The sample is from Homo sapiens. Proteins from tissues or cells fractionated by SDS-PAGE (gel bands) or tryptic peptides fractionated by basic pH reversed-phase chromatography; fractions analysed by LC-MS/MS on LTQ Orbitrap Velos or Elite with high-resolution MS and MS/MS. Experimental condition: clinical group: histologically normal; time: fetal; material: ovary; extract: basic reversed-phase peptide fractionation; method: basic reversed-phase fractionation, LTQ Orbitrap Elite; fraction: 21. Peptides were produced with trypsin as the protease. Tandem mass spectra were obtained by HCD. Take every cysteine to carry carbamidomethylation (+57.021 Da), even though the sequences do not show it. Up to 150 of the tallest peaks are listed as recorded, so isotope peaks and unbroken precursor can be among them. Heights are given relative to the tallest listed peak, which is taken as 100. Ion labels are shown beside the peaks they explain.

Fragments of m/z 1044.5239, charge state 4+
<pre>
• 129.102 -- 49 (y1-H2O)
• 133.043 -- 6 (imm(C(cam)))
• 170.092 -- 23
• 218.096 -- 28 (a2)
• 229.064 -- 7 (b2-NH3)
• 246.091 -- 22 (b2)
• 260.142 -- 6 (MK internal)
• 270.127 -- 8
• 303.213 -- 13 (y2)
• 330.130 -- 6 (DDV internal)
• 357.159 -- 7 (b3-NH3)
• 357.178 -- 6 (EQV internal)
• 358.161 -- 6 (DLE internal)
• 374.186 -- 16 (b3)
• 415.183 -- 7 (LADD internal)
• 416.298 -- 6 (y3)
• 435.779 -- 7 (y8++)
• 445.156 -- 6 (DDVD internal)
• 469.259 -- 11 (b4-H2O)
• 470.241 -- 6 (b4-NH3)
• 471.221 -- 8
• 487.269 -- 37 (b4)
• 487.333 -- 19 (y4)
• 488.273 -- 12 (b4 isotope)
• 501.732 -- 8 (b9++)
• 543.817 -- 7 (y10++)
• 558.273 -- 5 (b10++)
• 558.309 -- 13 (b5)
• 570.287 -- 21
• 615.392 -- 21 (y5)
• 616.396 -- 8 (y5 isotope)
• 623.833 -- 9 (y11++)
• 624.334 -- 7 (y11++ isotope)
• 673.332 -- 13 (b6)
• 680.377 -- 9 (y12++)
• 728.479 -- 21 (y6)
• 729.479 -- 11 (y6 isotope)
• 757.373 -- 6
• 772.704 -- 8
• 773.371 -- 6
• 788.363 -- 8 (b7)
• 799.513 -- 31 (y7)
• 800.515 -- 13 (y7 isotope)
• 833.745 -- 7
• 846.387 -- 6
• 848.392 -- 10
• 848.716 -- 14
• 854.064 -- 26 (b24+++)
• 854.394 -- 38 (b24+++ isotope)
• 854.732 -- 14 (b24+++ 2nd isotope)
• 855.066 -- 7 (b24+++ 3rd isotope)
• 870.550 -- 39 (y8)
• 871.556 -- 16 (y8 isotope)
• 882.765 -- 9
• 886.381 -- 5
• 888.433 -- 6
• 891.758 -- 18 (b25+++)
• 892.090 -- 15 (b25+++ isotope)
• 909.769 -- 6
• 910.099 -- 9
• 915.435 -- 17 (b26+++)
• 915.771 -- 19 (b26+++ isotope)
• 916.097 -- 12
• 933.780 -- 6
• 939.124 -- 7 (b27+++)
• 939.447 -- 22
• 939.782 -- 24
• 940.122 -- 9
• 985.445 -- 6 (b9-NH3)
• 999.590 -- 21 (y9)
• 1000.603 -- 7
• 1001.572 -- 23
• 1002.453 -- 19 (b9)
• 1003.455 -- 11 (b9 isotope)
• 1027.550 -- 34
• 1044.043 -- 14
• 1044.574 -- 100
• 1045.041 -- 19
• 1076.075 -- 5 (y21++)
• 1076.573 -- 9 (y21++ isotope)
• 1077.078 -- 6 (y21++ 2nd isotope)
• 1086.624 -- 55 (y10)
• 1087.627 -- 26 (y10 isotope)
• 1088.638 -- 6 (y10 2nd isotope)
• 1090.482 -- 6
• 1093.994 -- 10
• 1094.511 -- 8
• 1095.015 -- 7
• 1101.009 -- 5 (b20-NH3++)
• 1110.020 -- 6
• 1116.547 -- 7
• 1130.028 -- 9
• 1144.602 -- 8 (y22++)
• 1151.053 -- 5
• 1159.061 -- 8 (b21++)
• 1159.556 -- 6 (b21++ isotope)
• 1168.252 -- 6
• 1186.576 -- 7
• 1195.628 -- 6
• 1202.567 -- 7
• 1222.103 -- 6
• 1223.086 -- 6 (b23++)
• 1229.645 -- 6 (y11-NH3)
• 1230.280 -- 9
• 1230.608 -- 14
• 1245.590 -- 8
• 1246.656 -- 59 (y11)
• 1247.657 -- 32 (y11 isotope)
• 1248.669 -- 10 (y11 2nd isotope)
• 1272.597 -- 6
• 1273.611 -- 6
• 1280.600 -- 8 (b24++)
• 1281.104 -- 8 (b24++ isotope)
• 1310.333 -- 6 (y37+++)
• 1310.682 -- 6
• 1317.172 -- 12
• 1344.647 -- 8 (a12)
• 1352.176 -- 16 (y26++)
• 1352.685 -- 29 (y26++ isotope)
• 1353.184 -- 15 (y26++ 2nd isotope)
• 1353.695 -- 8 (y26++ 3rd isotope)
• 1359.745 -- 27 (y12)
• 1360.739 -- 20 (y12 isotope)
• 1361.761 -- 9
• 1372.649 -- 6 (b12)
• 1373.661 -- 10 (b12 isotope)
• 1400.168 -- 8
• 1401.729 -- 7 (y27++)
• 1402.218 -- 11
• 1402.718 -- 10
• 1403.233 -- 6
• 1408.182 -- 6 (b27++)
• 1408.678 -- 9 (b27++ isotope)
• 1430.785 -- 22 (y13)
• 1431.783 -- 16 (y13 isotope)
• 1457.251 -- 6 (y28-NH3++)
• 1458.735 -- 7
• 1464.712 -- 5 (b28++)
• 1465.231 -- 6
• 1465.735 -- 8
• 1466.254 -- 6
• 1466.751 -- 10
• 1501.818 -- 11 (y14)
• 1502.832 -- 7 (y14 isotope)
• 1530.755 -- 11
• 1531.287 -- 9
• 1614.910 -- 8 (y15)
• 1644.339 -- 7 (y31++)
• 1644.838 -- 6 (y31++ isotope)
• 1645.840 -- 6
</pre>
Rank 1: NMKLADDVDLEQVANETHGHVGADLAALCSEAALQAIRK selected as M+1 90%
Mods: only the fixed ones | Explained intensity: 65% | Bonds covered: 29 of 38 | Protein: Transitional endoplasmic reticulum ATPase (VCP, P55072) | Protein positions: 387-425 | Residues the ladder does not order: N1-M2, E11-Q12, A14-T17, G19-V21, G22-A23, R38-K39